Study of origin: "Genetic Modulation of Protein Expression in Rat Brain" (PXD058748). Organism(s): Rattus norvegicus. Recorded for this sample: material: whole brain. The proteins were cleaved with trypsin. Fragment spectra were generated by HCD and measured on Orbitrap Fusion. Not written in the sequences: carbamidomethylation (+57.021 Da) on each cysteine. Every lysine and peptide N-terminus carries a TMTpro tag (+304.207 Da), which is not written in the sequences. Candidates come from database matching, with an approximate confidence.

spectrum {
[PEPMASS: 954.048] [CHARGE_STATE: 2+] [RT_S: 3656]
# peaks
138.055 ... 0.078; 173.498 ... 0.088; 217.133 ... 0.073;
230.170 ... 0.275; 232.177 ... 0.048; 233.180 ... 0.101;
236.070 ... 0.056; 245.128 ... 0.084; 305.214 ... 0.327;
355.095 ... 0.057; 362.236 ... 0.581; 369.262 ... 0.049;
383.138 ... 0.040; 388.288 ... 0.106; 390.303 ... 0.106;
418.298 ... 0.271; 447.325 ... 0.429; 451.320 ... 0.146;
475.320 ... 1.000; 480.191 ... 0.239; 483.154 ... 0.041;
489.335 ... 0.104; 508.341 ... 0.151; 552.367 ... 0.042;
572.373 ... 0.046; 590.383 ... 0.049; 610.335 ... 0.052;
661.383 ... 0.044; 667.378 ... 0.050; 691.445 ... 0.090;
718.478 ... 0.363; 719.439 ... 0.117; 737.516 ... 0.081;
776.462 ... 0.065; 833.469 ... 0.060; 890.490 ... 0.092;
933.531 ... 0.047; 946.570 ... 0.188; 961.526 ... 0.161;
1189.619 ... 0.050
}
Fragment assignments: 451.320 = y1 +K; 508.341 = y2 +G; 718.478 = y4 +PL; 946.570 = y6 +PM; 418.298 = b1 +I; 489.335 = b2 +A; 590.383 = b3 +T; 833.469 = b5 +EN; 890.490 = b6 +G; 961.526 = b7 +A; 1189.619 = b9 +PM; 572.373 = b3-H2O; 390.303 = a1; 933.531 = a7; 305.214 = tag ion
ID: IATENGAPMPLGK [secure]
Modifications: only the fixed ones
Molecular formula: C72[13C]14H145N17[15N]4O24S
Monoisotopic mass: 1906.0843 Da
Share of listed intensity explained: 36%
Cleavages seen: 9 of 12
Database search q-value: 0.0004
Species: Rattus norvegicus